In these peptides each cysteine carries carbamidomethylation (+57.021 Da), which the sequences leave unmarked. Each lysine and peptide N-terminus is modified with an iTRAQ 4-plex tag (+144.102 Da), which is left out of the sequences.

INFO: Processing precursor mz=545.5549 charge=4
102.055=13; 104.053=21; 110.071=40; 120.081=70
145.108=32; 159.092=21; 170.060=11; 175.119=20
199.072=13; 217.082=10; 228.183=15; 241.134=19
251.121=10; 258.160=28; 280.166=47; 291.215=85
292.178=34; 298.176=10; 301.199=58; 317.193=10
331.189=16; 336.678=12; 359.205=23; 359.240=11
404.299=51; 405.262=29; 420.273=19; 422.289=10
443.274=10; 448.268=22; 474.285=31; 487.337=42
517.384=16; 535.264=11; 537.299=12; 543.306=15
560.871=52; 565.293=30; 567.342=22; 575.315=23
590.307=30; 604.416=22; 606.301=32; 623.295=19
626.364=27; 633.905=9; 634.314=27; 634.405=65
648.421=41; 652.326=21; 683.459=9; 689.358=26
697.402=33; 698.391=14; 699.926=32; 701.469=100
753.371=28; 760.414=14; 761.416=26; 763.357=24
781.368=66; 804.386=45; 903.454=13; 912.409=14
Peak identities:
102.055 imm. E
104.053 imm. M
120.081 imm. F
145.108 cleaved tag
199.072 int SE-18
217.082 int SE
280.166 int PSL-18
291.215 y1
292.178 b1
298.176 int PSL
404.299 y2
405.262 b2
420.273 int FK
487.337 y6^2
517.384 y3
537.299 a3
560.871 y7^2
565.293 b3
567.342 int FFK
604.416 y4
634.314 b4-18
634.405 y8^2
652.326 b4
683.459 y5-18
699.926 y9^2
701.469 y5
753.371 a5
763.357 b5-18
781.368 b5
912.409 b6
Best candidate: FLCSEMFFKPSLIK - confident, 99%
Chemical formula: C95[13C]9H163N20[15N]3O23S2
Calculated mass: 2178.1947 Da
Precursor error: -1.9 ppm
Share of listed intensity explained: 58%
Backbone bonds with an ion: 13 of 13
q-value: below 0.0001
Source protein: Actin-like protein 7A (Actl7a, Q9QY84)
Order not fixed by the main ion series: none

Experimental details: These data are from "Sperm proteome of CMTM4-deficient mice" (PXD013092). Sample: Mus musculus. Sample conditions: material: sperm; itraq mix: Cmtm4 knockout and wild type. Digested with trypsin. These spectra were measured on Q Exactive.